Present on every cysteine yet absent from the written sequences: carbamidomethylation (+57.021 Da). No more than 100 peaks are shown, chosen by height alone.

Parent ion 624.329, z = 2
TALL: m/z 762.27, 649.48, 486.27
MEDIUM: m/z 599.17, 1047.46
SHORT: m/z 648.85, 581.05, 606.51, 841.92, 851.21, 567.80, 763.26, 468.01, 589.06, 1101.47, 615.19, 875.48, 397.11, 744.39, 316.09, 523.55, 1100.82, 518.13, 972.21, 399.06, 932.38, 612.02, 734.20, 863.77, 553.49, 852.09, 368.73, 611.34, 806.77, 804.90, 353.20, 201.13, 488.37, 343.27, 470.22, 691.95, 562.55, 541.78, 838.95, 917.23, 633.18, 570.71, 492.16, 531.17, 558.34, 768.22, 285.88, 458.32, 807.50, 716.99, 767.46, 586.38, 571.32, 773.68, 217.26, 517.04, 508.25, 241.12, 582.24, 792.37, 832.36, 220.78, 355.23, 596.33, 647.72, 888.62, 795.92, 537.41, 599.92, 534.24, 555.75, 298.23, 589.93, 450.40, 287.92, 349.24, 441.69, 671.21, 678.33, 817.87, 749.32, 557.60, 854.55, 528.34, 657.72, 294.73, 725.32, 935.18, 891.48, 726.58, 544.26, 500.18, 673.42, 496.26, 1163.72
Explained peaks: 201.13 = b2 | 316.09 = b3 | 486.27 = y4 | 599.17 = b6 | 649.48 = y5 | 762.27 = b7 or y6 | 875.48 = y7 | 932.38 = y8 | 1047.46 = y9 | 1101.47 = b10
Candidate peptides:
1. AEDGLLYPLEK - 99%
Mods: none
Elemental formula: C57H90N12O19
Calculated monoisotopic mass: 1246.6445 Da
Explained intensity: 56%
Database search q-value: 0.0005

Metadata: The sample was obtained from Oryza sativa. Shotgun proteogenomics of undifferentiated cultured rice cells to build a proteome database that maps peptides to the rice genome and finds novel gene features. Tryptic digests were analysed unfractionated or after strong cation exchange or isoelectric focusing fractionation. Sample conditions: material: undifferentiated cultured cells; extract: tryptic digest; fraction: SCX fraction 2. Protease used: trypsin. Instrument for these spectra: LTQ Orbitrap. MS2 resolution: low (0.5 m/z tolerance).